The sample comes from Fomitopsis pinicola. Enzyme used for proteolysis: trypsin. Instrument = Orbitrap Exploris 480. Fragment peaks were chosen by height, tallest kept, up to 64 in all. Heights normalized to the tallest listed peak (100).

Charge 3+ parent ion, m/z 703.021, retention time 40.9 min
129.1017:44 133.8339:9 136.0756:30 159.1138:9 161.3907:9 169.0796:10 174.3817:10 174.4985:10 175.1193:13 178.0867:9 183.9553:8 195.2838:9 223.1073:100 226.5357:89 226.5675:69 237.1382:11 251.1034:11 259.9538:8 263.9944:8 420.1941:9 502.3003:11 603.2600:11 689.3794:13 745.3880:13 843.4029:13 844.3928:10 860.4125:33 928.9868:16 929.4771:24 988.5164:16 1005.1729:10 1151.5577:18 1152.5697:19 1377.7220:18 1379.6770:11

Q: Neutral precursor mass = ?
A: From (m/z − 1.00728) × 3 we get 2106.041 Da.

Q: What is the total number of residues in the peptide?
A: 18 residues.

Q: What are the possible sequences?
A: SYGADHVILYKDENVVER (almost certain, 99%)

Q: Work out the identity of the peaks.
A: 175.1193 (y1); 502.3003 (y4); 745.3880 (y6); 860.4125 (y7); 988.5164 (y8); 689.3794 (y11^2); 928.9868 (y16^2); 251.1034 (b2); 843.4029 (b8); 223.1073 (a2); 136.0756 (imm. Y)